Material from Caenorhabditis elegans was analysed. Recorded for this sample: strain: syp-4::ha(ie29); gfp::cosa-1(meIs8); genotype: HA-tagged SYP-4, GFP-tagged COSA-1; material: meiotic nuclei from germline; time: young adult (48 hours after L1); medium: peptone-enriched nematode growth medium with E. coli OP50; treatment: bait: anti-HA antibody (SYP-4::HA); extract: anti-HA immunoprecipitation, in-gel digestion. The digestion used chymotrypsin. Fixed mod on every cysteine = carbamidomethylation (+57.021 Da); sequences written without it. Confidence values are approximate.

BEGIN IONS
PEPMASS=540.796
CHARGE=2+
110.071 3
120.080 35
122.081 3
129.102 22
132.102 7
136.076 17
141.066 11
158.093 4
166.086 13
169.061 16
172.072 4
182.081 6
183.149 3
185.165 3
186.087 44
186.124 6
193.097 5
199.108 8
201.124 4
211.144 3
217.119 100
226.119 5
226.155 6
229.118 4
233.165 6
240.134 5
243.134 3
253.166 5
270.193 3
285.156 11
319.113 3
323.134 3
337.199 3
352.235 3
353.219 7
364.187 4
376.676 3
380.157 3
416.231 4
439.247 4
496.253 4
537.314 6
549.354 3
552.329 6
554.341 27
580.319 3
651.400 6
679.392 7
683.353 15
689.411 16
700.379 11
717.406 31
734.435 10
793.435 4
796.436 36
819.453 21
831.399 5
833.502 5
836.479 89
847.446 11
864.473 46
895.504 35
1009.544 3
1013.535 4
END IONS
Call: ANVIRYFPT - 50%; ANVLRYFPT - 50%
Peak annotations for the leading candidate: 120.080 -> immonium F | 136.076 -> immonium Y | 158.093 -> a2 | 169.061 -> b2-NH3 | 186.087 -> b2 | 199.108 -> y2-H2O | 217.119 -> y2 | 270.193 -> int(IR) | 285.156 -> b3 | 364.187 -> y3 | 439.247 -> y7-H2O^2 | 537.314 -> b5-NH3 | 554.341 -> b5 | 683.353 -> y5 | 689.411 -> a6 | 700.379 -> b6-NH3 | 717.406 -> b6 | 796.436 -> y6 | 836.479 -> a7 | 847.446 -> b7-NH3 | 864.473 -> b7 | 895.504 -> y7 | 1009.544 -> y8